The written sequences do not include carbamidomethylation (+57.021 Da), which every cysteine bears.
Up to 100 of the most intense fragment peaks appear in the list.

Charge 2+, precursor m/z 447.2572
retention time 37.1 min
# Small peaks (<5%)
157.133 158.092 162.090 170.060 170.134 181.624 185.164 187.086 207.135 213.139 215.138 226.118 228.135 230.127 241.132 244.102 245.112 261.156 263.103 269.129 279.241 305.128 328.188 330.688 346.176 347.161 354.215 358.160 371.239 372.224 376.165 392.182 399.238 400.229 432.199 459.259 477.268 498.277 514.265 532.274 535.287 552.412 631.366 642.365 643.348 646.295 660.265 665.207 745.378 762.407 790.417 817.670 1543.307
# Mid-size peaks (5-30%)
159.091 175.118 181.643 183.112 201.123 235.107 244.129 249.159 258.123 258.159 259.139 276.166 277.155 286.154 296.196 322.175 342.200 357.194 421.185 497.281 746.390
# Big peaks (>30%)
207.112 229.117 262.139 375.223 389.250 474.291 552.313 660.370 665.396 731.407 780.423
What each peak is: [(175.118, "y1"), (276.166, "y2"), (389.250, "y3"), (552.313, "y4"), (665.396, "y5"), (780.423, "y6"), (229.117, "b2"), (342.200, "b3"), (158.092, "y1-NH3"), (259.139, "y2-NH3"), (371.239, "y3-H2O"), (372.224, "y3-NH3"), (535.287, "y4-NH3"), (762.407, "y6-H2O"), (201.123, "a2"), (392.182, "internal DLY")]
Putative IDs:
1. LDLYLTR (99%)
PTMs: none | Formula: C41H68N10O12 | Calculated monoisotopic mass: 892.5018 Da | Matched intensity: 38% | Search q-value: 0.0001 | Source protein: Chromatin structure-remodeling complex protein RSC6 (RSC6, P25632) | Position in protein: 43-49 | Residues the ladder does not order: none

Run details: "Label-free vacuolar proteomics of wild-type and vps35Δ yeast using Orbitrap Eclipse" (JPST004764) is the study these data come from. The sample analysed here came from Saccharomyces cerevisiae. Sample details: strain: BY4741; material: isolated vacuoles; genotype: vps35 deletion; time: stationary phase. The protease here was trypsin. The mass spectrometer used was Orbitrap Eclipse, with HCD as the fragmentation method.